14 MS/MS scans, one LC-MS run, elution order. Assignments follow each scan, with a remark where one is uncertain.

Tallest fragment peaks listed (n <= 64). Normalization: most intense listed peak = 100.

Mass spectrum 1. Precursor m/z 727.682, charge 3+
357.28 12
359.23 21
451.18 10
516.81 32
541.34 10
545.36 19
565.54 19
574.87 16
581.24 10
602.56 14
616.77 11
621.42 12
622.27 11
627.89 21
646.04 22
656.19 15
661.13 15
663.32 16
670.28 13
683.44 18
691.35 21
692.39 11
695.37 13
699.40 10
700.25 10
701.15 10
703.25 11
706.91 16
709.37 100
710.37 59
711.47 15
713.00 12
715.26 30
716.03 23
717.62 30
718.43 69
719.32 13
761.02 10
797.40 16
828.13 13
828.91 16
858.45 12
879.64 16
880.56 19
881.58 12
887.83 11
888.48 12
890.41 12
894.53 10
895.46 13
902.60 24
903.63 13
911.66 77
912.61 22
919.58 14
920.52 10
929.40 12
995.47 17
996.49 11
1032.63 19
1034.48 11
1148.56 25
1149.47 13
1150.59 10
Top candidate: RPAAPPAGGSGIGGGSDGGGGGMPSR with an M+1 precursor 90%
Mods: none; Protein match: Uncharacterized protein (CHLRE_07g326010v5, A0A2K3DJI1)
Interpreted peaks:
y3	359.23
b12^2	516.81
b13^2	545.36
y14^2	574.87
b15^2	602.56
b16^2	646.04
y8 or b8	718.43
y10	890.41
b23-18^2 or b11-17	902.60
b23^2	911.66
b11	919.58
b11 isotope	920.52
b12	1032.63
y12	1034.48
y14	1148.56
y14 isotope	1149.47

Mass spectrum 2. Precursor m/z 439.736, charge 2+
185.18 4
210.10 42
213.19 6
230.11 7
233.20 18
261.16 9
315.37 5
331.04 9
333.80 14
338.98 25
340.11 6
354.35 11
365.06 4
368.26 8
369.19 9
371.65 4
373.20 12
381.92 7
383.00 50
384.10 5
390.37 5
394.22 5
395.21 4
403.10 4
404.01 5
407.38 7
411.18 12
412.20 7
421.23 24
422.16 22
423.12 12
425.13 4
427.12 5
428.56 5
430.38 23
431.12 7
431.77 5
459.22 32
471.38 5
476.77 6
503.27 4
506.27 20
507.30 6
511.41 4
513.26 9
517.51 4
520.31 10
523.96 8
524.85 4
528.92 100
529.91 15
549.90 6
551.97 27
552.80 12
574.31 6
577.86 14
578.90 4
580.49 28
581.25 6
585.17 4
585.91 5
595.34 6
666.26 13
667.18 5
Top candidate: VLC(cam)PHPR 25%
Interpreted peaks:
a2	185.18
b2	213.19
y5^2	333.80
b3	373.20
y4	506.27
y4 isotope	507.30
y5	666.26
y5 isotope	667.18

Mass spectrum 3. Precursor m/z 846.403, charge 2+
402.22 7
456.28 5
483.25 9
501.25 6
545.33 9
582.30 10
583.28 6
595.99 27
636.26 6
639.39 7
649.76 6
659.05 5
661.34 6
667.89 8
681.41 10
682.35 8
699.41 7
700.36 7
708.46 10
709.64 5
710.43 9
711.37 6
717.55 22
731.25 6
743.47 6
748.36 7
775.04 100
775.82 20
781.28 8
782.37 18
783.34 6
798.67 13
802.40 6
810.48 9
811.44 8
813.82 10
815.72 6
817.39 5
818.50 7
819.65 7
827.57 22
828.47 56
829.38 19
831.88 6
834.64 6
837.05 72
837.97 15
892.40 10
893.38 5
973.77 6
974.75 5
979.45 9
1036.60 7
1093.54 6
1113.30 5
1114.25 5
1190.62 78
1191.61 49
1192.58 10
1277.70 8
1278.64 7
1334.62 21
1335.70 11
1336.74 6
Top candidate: WAVGSPGGSGSGSC(cam)VAVR with an M+1 precursor 99%
Mods: carbamidomethylation on C14; Protein match: Chitinase (CHLRE_10g458350v5, A0A2K3DBP7)
Interpreted peaks:
b5-18	483.25
b5	501.25
y13^2	595.99
y14^2	639.39
y15^2	667.89
y16-18^2	708.46
y16^2	717.55
y7-17	731.25
y7	748.36
b9-18	781.28
y8-18	817.39
y8-17	818.50
parent-18^2	837.05
y9	892.40
y9 isotope	893.38
y10	979.45
y11	1036.60
y12	1093.54
y13	1190.62
y13 isotope	1191.61
y14	1277.70
y14 isotope	1278.64
y15	1334.62
y15 isotope	1335.70

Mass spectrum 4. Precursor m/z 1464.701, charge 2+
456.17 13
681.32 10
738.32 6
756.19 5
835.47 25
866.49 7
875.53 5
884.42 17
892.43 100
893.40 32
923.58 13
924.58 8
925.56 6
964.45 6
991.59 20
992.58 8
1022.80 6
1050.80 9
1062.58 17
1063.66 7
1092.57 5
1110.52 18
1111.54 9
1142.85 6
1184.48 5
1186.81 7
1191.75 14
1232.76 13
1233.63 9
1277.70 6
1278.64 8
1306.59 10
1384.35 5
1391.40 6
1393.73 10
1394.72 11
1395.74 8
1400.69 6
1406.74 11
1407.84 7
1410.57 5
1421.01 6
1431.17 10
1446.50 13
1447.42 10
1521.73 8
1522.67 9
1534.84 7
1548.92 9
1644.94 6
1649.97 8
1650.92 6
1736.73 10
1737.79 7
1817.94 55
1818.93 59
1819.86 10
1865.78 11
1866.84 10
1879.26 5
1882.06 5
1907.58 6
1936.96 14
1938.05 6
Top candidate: AGGLEQAQEPEPAQQSDEAVGPGGPAPPSR with an M+1 precursor 99%
Mods: none; Protein match: Uncharacterized protein (CHLRE_16g682850v5, A0A2K3CUY1)
Interpreted peaks:
y4	456.17
y7	681.32
y9	835.47
b9-18	866.49
y10-17	875.53
b9	884.42
y10	892.43
y10 isotope	893.40
b10-17	964.45
y11	991.59
y11 isotope	992.58
y21^2	1022.80
y12	1062.58
y12 isotope	1063.66
b11-18	1092.57
b11	1110.52
b11 isotope	1111.54
y24^2	1186.81
y13	1191.75
b13	1278.64
y14	1306.59
y15	1393.73
y15 isotope	1394.72
b14	1406.74
b14 isotope	1407.84
y16	1521.73
y16 isotope	1522.67
b15	1534.84
b17	1736.73
b17 isotope	1737.79
y19	1817.94
y19 isotope	1818.93
b18	1865.78
b18 isotope	1866.84
b19	1936.96
b19 isotope	1938.05

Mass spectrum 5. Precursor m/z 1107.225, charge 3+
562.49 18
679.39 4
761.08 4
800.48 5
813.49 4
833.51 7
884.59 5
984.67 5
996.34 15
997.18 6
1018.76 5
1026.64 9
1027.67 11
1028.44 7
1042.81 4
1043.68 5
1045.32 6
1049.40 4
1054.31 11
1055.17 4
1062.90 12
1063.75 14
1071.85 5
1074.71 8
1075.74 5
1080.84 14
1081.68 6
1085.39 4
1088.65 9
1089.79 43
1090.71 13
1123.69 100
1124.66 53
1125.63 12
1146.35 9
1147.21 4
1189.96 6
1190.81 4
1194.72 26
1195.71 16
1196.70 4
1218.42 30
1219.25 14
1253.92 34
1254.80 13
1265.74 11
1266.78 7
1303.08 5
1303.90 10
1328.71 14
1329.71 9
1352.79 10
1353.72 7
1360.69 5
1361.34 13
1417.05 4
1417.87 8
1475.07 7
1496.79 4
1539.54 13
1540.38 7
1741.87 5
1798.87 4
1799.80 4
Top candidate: LQEDLDVAGSSGRPASSAGPASAAPPEAIEQIAR with an M+1 precursor 99%
Mods: none; Protein match: Uncharacterized protein (CHLRE_03g170900v5, A0A2K3DX21)
Interpreted peaks:
y10^2	562.49
y15^2	761.08
y7	800.48
b7	813.49
b8	884.59
y21^2	996.34
y9	1026.64
b22^2	1027.67
b23-18^2	1054.31
b23^2	1062.90
b24-18^2	1089.79
y10	1123.69
y10 isotope	1124.66
y24^2	1146.35
y25^2	1189.96
y11	1194.72
y26^2	1218.42
y27^2	1253.92
y12	1265.74
y12 isotope	1266.78
y28^2	1303.08
b13	1328.71
b13 isotope	1329.71
y13	1352.79
y13 isotope	1353.72
y29^2	1360.69
y31^2	1475.07
b15	1496.79
y32^2	1539.54
b18	1741.87
b19	1798.87
b19 isotope	1799.80

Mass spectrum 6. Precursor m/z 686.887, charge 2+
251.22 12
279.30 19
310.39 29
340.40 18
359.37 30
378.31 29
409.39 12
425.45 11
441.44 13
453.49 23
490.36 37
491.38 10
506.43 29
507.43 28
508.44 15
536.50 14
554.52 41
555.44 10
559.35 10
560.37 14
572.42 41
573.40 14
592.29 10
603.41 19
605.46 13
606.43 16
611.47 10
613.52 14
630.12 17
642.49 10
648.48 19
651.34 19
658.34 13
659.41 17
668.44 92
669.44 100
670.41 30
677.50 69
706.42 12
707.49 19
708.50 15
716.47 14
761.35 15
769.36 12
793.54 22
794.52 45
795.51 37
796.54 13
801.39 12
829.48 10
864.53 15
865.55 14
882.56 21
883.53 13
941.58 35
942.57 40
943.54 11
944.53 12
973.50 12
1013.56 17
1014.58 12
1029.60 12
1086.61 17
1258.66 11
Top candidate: LTAAADILLMPSR with an M+1 precursor 98%
Mods: none
Interpreted peaks:
y3	359.37
y4	490.36
y4 isotope	491.38
y5	603.41
y12^2	630.12
parent-18^2	677.50
y6	716.47
b8	769.36
y7	829.48
b9-18	864.53
b9	882.56
b9 isotope	883.53
y8	944.53
b10	1013.56
b10 isotope	1014.58
y10	1086.61
y12	1258.66

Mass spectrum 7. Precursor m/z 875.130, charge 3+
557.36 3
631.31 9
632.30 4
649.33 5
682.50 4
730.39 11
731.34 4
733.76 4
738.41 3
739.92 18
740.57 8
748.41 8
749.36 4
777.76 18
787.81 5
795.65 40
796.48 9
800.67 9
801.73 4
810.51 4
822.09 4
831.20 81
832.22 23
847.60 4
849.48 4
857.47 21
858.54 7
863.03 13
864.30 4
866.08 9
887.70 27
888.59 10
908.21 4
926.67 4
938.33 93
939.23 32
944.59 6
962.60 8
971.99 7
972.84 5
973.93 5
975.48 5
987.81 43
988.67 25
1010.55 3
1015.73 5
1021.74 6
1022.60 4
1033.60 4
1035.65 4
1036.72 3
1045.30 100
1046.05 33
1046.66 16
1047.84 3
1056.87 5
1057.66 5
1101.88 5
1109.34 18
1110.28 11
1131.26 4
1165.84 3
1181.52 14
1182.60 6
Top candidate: EYLKDVTIAPEQVTYIVEEARR with an M+1 precursor 99%
Mods: none; Protein match: Mg-protoporphyrin IX chelatase (CHLRE_05g242000v5, A8I531)
Interpreted peaks:
b5-18	631.31
b5	649.33
y11^2	682.50
b6-18	730.39
y19^3	739.92
b6	748.41
b6 isotope	749.36
y20^3	777.76
y13^2	795.65
y14^2	831.20
b7	849.48
y15^2	887.70
y16^2	938.33
b8	962.60
y17^2	987.81
b9	1033.60
y8	1035.65
y18^2	1045.30
b18^2	1046.66
y19^2	1109.34
y20^2	1165.84

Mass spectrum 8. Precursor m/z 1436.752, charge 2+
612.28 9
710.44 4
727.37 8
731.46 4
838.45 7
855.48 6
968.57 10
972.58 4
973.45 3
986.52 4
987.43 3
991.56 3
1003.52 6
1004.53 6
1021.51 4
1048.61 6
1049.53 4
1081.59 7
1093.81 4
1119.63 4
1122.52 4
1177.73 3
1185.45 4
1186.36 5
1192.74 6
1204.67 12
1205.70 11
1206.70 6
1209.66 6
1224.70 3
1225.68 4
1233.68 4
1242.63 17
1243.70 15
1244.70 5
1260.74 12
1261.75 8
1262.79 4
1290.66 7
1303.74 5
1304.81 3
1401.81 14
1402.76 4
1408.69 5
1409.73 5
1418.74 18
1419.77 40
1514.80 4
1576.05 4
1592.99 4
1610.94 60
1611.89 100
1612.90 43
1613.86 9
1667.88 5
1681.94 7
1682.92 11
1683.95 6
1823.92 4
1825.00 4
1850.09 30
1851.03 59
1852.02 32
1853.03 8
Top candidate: VNSTAAGGLSYPAAPPLVGVSC(cam)SGLAAGGLR with an M+2 precursor 60%
Interpreted peaks:
b11-18	1003.52
b11-17	1004.53
b11	1021.51
y11	1048.61
y11 isotope	1049.53
y13	1204.67
y13 isotope	1205.70
b14-18	1242.63
b14	1260.74
b14 isotope	1261.75
y14	1303.74
y14 isotope	1304.81
y17-18	1592.99
y17	1610.94
y18	1681.94
y20	1850.09

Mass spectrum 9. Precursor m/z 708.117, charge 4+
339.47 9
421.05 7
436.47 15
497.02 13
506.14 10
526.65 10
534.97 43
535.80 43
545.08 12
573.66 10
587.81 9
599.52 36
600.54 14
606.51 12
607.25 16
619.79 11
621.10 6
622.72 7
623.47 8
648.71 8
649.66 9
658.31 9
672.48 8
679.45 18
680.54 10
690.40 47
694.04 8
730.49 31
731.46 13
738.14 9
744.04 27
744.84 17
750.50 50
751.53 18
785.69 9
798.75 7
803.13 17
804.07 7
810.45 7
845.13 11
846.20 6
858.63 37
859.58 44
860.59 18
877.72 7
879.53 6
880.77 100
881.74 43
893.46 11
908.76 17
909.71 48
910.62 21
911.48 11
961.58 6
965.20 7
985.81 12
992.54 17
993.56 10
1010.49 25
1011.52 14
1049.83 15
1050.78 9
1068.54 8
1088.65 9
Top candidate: EHWMIITVPEKPVAGAPLQMYFNR with an M+2 precursor 99%
Mods: none; Protein match: starch synthase (CHLRE_06g282000v5, A0A2K3DPQ2)
Interpreted peaks:
y3	436.47
b8^2	506.14
y8^2	534.97
y4	599.52
y4 isotope	600.54
b5-18	679.45
y5	730.49
y5 isotope	731.46
b6	810.45
b15^2	845.13
y6	858.63
b16^2	880.77
y16^2	909.71
b18^2	985.81
b19^2	1049.83

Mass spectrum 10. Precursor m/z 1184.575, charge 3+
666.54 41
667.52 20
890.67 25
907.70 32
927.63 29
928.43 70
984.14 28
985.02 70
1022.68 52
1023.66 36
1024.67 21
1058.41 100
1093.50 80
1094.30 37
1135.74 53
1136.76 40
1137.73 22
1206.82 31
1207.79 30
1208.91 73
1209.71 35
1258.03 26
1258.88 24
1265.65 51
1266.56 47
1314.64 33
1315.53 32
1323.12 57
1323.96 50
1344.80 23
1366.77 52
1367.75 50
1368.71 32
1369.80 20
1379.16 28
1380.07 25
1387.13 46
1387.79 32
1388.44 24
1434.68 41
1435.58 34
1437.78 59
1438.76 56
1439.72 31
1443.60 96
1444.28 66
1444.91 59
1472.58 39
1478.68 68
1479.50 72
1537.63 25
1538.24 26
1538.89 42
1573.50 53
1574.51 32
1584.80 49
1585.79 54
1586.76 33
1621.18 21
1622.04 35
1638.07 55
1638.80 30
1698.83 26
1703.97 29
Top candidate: FYDGLAQ(deam)ELVAHGHSLDIFAC(cam)ALDQIGMAEMK 55%; FYDGLAQELVAHGHSLDIFAC(cam)ALDQ(deam)IGMAEMK 35%
Protein match: Protein transport protein SEC23 (CHLRE_03g180850v5, A8JH39)
Interpreted peaks (best match):
y6	666.54
y8-17	890.67
y8	907.70
b17^2	928.43
y9	1022.68
y9 isotope	1023.66
b19^2	1058.41
b20^2	1093.50
y10	1135.74
y10 isotope	1136.76
y11	1206.82
y23^2	1258.03
b23^2	1265.65
y24^2	1314.64
b24^2	1323.12
y12	1366.77
y12 isotope	1367.75
y25^2	1379.16
b25^2	1387.13
y13	1437.78
y13 isotope	1438.76
y26^2	1443.60
b27^2	1472.58
y27^2	1478.68
b28^2	1537.63
b29^2	1573.50
y14	1584.80
y14 isotope	1585.79
y30^2	1621.18
b30^2	1638.07

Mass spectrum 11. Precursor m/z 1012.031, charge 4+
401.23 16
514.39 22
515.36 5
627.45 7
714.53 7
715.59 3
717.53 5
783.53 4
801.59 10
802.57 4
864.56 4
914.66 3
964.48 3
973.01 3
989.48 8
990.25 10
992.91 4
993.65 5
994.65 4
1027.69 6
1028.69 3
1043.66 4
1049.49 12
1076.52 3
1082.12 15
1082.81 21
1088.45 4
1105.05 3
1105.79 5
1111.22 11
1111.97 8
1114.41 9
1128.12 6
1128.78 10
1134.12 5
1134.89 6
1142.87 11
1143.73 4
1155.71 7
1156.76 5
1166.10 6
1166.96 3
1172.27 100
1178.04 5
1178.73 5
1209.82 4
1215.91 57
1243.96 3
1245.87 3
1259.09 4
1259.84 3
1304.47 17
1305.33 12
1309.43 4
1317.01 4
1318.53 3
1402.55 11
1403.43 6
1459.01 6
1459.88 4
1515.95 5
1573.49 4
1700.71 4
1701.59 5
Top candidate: VAVPDAMVMIQPQLTAYHFNGPPEPVLLDVSSILPER with an M+1 precursor 50%; VAVPDAMVMIQPQLTAYHFN(deam)GPPEPVLLDVSSILPER 35%
A deamidated peptide is hard to tell from a heavier isotope of the unmodified one.
Protein match: Protein transport protein SEC23 (CHLRE_03g180850v5, A8JH39)
Interpreted peaks (best match):
y3	401.23
y4	514.39
y4 isotope	515.36
y5	627.45
y6	714.53
y6 isotope	715.59
y7	801.59
y7 isotope	802.57
b9	914.66
b10	1027.69
b10 isotope	1028.69
b20^2	1114.41
y10	1128.78
b21^2	1142.87
b11	1155.71
b11 isotope	1156.76
b24^2	1304.47
b26^2	1402.55
b27^2	1459.01

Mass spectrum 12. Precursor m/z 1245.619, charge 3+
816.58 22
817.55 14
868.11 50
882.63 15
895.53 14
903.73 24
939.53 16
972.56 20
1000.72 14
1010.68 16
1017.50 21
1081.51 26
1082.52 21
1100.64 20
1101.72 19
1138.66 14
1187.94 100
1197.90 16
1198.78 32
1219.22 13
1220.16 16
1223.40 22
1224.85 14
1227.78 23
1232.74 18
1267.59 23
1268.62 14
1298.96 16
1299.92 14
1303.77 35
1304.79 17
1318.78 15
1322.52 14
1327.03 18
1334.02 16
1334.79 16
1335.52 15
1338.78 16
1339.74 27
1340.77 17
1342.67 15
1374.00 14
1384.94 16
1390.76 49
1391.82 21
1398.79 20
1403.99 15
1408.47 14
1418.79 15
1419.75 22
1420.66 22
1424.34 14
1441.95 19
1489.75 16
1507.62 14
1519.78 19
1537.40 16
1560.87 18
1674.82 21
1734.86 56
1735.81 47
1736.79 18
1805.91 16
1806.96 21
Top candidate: ALAAGLGNQVATANSPLTMFAPNNAAWAAFESMLNAK with an M+1 precursor 45%; ALAAGLGNQVATAN(deam)SPLTMFAPNNAAWAAFESMLNAK 15%; ALAAGLGNQVATANSPLTMFAPNN(deam)AAWAAFESMLNAK 15%; ALAAGLGNQVATANSPLTMFAPN(deam)NAAWAAFESMLNAK 15%
A deamidated peptide is hard to tell from a heavier isotope of the unmodified one.
Protein match: FAS1 domain-containing protein (CHLRE_06g278170v5, A0A2K3DP33)
Interpreted peaks (best match):
y16^2	868.11
b19-18^2	882.63
b10	895.53
y8	939.53
b21^2	1000.72
y9	1010.68
y10	1081.51
y10 isotope	1082.52
b13	1138.66
b25^2	1198.78
y11	1267.59
y11 isotope	1268.62
y24^2	1298.96
y25^2	1334.02
y12	1338.78
b15	1339.74
b15 isotope	1340.77
y26^2	1384.94
b16-18	1418.79
b16-17	1419.75
b16-17 isotope	1420.66
y16	1734.86
y16 isotope	1735.81
y17	1805.91
y17 isotope	1806.96

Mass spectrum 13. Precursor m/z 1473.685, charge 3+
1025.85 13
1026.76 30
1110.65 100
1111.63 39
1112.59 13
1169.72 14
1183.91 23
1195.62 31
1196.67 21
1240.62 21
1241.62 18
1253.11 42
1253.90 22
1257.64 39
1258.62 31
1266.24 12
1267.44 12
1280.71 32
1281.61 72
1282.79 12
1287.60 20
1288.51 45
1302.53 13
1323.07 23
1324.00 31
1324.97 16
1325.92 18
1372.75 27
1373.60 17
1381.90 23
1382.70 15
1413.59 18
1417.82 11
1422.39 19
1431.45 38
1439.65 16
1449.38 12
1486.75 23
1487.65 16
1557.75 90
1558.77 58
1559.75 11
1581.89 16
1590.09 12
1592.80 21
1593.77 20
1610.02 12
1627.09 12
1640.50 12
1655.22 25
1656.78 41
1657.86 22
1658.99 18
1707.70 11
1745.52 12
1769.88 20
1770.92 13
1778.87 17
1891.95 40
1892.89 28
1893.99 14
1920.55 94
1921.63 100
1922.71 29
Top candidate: TGHFGWEDYFGPVVDAITTGGDYYLVANDFPGYLETQFR with an M+1 precursor 90%
Mods: none
Interpreted peaks:
y9	1110.65
y9 isotope	1111.63
b10 or y10-17	1240.62
y10	1257.64
y10 isotope	1258.62
y11	1372.75
y11 isotope	1373.60
b25^2	1381.90
y25^2	1413.59
b26-18^2	1422.39
b26^2	1431.45
y12	1486.75
y12 isotope	1487.65
y13	1557.75
y13 isotope	1558.77
y29^2	1590.09
b14	1592.80
b14 isotope	1593.77
y14	1656.78
y14 isotope	1657.86
b15	1707.70
y15	1769.88
y15 isotope	1770.92
b16	1778.87
b17	1891.95
b17 isotope	1892.89

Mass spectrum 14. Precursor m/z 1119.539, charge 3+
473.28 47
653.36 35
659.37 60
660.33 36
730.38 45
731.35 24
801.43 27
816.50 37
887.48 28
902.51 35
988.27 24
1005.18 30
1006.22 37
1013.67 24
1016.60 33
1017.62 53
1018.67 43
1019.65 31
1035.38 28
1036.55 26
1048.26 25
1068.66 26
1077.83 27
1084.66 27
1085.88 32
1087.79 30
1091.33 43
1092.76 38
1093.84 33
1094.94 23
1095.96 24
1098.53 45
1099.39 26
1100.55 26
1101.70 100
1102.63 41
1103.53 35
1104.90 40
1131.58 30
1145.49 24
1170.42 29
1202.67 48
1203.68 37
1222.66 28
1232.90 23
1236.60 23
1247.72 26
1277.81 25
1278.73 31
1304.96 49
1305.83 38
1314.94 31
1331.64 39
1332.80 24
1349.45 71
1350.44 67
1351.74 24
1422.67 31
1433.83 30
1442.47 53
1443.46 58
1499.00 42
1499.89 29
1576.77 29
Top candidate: SAADALTMLQEGSGYAAEVGMALTDTAAWLQGR with an M+1 precursor 90%
Mods: none; Protein match: UDP-glucose:glycoprotein glucosyltransferase (CHLRE_05g233303v5, A0A2K3DRT8)
Interpreted peaks:
y4	473.28
y5	659.37
y6	730.38
y6 isotope	731.35
y7	801.43
y8	902.51
y9	1017.62
y9 isotope	1018.67
y21^2	1084.66
b11	1131.58
b24^2 or b12-18	1170.42
b28^2	1349.45
y13	1433.83
b29^2	1442.47
b30^2	1499.00

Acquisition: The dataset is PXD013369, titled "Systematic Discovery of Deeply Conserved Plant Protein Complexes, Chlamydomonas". The sample was prepared from Chlamydomonas reinhardtii. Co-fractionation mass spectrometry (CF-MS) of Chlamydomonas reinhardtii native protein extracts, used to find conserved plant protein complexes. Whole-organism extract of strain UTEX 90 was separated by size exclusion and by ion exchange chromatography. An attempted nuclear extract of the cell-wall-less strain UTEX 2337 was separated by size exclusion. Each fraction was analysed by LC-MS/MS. The digesting enzyme was trypsin. Fragmented using CID. Fragment masses are of low resolution, good to about 0.5 m/z.